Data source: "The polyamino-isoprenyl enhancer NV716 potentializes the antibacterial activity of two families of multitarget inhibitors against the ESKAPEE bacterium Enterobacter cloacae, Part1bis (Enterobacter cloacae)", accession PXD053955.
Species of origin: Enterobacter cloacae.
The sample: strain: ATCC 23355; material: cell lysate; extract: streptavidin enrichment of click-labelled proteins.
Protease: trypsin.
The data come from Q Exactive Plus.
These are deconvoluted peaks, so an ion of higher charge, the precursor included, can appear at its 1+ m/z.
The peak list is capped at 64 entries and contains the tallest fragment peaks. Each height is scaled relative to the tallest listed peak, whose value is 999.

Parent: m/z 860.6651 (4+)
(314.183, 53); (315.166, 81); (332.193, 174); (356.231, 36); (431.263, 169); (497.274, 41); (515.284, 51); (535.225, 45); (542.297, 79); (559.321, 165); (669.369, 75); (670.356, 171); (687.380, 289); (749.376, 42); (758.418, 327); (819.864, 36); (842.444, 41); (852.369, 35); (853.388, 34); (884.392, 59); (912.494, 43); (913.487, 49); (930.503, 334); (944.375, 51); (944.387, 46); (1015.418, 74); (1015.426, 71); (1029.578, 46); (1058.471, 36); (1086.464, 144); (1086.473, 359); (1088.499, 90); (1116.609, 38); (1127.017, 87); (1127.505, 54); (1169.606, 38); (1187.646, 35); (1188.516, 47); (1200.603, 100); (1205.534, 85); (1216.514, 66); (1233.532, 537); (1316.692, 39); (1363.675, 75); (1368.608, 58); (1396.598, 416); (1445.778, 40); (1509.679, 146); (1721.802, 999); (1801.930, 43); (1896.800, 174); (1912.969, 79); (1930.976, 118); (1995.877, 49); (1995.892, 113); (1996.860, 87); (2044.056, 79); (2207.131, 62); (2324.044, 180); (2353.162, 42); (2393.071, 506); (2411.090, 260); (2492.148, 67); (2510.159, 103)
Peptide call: YGENSHQQAAFYIEEEVKEASVATAQQVQGK
How sure: 0.99
Mods: none
Formula: C149H227N41O53
Calculated mass: 3438.6328 Da
Matched intensity: 70%
Backbone bonds with an ion: 20 of 30
Neutral mass: 3438.631 Da
Order taken from the database: Y1-Q8, A23-T24, Q29-K31
Interpreted peaks: 1233.532: b11 | 2393.071: b21-H2O | 1396.598: b12 | 930.503: y9 | 758.418: y7 | 687.380: y6 | 2411.090: b21 | 2324.044: b20 | 1896.800: b16 | 332.193: y3 | 670.356: y6-NH3 | 431.263: y4 | 559.321: y5 | 1509.679: b13 | 1086.464: b10 | 1930.976: y18 | 2510.159: b22 | 1127.017: b19^2 | 1205.534: a11 | 315.166: y3-NH3 | 1912.969: y18-H2O | 542.297: y5-NH3 | 2044.056: y19 | 1015.426: b9 | 2492.148: b22-H2O | 1216.514: b11-NH3 | 2207.131: y20 | 884.392: b15^2 | 1368.608: a12 | 314.183: y3-H2O | 515.284: y10^2 | 1995.877: b17 | 913.487: y9-NH3 | 1029.578: y10 | 944.387: b8 | 535.225: b10-NH3^2 | 912.494: y9-H2O | 1801.930: y17 | 842.444: y8-NH3 | 1316.692: y13 | 1116.609: y11 | 819.864: b14^2 | 1058.471: a10 | 1187.646: y12